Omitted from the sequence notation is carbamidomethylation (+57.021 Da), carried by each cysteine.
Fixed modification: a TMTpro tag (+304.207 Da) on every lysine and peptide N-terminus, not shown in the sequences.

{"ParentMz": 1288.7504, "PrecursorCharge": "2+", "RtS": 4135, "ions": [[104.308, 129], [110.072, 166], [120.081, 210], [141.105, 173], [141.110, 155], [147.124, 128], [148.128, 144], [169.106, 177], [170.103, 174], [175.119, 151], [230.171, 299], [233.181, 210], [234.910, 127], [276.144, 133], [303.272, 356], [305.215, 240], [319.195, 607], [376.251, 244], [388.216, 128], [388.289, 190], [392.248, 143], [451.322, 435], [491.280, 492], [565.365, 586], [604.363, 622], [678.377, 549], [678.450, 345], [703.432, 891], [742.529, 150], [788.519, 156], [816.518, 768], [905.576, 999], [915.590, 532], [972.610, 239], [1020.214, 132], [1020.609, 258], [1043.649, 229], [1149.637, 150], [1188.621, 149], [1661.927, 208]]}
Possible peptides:
#1 ADLVIVGAEGVVEN[Deamidated]GGIINK: 0.99
PTMs: deamidation on N14
Elemental formula: C102[13C]14H196N24[15N]4O36
Mass error: +5.6 ppm
Intensity explained: 61%
Cleavages seen: 14 of 19
Protein's organism: Homo sapiens
Neutral mass: 2575.486 Da
Residues whose order the peaks leave open: E9-V12, G15-I17
Identified fragments: y6 (905.58) | b4 (703.43) | b5 (816.52) | b3 (604.36) | y2 (565.37) | b6 (915.59) | b2 (491.28) | y1 (451.32) | y3 (678.45) | y7 (1020.61) | b1 (376.25) | intact tag (305.22) | b7 (972.61) | b8 (1043.65) | y14 (1661.93) | a5 (788.52) | y8 (1149.64)

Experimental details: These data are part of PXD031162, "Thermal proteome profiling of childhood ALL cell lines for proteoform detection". Sample: Homo sapiens. Thermal proteome profiling of 20 childhood B cell precursor acute lymphoblastic leukemia cell lines was used to detect functional proteoform groups from peptide melting curves and to link proteoform thermal stability to drug sensitivity. Each TMTpro 16-plex set combines eight heating temperatures (41–63 °C) of two cell lines and was deeply fractionated by HiRIEF before LC-MS/MS. Sample conditions: material: cells; health: childhood B cell precursor acute lymphoblastic leukemia; extract: soluble protein after heat treatment; fraction: 55. Proteins were subjected to digestion with trypsin. For these measurements the instrument was Q Exactive HF and fragmentation was done by HCD.